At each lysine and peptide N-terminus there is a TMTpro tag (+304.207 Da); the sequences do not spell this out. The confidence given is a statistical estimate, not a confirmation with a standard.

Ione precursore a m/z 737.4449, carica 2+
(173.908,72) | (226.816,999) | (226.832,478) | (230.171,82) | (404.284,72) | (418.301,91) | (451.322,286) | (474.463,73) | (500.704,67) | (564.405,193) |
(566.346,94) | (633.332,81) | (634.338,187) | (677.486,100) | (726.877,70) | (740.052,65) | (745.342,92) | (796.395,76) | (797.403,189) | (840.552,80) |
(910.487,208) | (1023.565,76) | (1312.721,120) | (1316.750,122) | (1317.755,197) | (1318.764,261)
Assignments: 451.322: y_1; 564.405: y_2; 677.486: y_3; 840.552: y_4; 404.284: b_1; 634.338: b_3; 797.403: b_4; 910.487: b_5; 1023.565: b_6
Peptide: VDDYLLK
Match confidence: 65%
Other possibilities: VDDYIIK (35%)
I/L variants: identical fragment masses.
Observed mass: 1472.875 Da

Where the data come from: For digestion, trypsin was used. Instrument for these spectra: Orbitrap Fusion Lumos.